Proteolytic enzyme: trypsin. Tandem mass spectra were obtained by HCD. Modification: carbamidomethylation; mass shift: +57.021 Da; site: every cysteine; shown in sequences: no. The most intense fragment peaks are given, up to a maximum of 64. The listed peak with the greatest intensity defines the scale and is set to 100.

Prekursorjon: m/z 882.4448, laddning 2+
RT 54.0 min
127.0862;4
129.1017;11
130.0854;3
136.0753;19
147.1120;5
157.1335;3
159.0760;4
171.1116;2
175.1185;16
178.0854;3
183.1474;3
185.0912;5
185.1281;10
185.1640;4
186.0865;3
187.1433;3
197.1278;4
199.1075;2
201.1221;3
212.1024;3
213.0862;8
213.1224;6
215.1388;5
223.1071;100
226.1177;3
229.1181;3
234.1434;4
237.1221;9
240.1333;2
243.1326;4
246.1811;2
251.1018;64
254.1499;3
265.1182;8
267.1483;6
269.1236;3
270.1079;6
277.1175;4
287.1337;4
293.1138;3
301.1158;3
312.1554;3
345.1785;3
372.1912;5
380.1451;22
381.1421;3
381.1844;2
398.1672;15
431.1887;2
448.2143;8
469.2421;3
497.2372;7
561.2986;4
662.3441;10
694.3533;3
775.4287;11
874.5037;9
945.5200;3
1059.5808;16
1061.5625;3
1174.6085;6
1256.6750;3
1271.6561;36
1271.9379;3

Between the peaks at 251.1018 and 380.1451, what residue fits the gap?
The step is 129.0433; glutamate (E) has residue mass 129.0426 and matches it.

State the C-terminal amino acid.
Arginine, R.

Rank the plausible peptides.
1. SYELPDGQVITIGSER, 99%

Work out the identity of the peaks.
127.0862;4 n/a
129.1017;11 n/a
130.0854;3 n/a
136.0753;19 Y immonium
147.1120;5 n/a
157.1335;3 n/a
159.0760;4 n/a
171.1116;2 int(IG)
175.1185;16 y1
178.0854;3 n/a
183.1474;3 n/a
185.0912;5 int(PD-CO)
185.1281;10 n/a
185.1640;4 n/a
186.0865;3 int(GQ)
187.1433;3 int(IT-CO)
197.1278;4 int(IT-H2O)
199.1075;2 n/a
201.1221;3 n/a
212.1024;3 n/a
213.0862;8 int(PD)
213.1224;6 n/a
215.1388;5 int(IT)
223.1071;100 a2
226.1177;3 n/a
229.1181;3 n/a
234.1434;4 n/a
237.1221;9 n/a
240.1333;2 n/a
243.1326;4 int(EL)
246.1811;2 n/a
251.1018;64 b2
254.1499;3 n/a
265.1182;8 int(YE-CO)
267.1483;6 n/a
269.1236;3 n/a
270.1079;6 int(PDG)
277.1175;4 n/a
287.1337;4 y2-NH3
293.1138;3 int(YE)
301.1158;3 int(DGQ)
312.1554;3 n/a
345.1785;3 n/a
372.1912;5 n/a
380.1451;22 b3
381.1421;3 n/a
381.1844;2 n/a
398.1672;15 int(PDGQ)
431.1887;2 y4-NH3
448.2143;8 y4
469.2421;3 n/a
497.2372;7 int(PDGQV)
561.2986;4 y5
662.3441;10 y6
694.3533;3 n/a
775.4287;11 y7
874.5037;9 y8
945.5200;3 n/a
1059.5808;16 y10
1061.5625;3 n/a
1174.6085;6 y11
1256.6750;3 n/a
1271.6561;36 y12
1271.9379;3 n/a

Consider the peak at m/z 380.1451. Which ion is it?
m/z 380.1451 represents b3, namely the first 3 residues (SYE), charge 1+.

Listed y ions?
y1, y4, y5, y6, y7, y8, y10, y11 and y12.

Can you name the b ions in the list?
b2 and b3.

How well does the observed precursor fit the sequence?
The calculated m/z equals 882.4441; accordingly, the error equals +0.7 ppm.